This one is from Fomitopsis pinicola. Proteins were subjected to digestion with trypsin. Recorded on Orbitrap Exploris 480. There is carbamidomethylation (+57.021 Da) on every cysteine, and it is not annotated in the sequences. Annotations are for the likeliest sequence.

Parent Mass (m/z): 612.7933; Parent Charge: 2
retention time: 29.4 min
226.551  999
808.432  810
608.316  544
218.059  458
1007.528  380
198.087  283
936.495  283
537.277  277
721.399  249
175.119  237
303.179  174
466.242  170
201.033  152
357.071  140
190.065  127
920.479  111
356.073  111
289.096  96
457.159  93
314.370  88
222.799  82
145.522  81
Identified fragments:
- 808.43: y8+
- 608.32: y6+
- 218.06: b2+
- 1007.53: y10+
- 936.50: y9+
- 537.28: y5+
- 721.40: y7+
- 175.12: y1+
- 303.18: y3+
- 466.24: y4+
- 190.07: a2+
- 289.10: b3+
Best candidate: GCAQSLAAYGAR (confident)
Modified residues: only the fixed ones | Formula: C50H81N17O17S | Intensity explained: 64% | Cleavages seen: 9 of 11 | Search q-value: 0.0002 | Precursor neutral mass: 1223.572 Da | Order taken from the database: G1-C2, G10-A11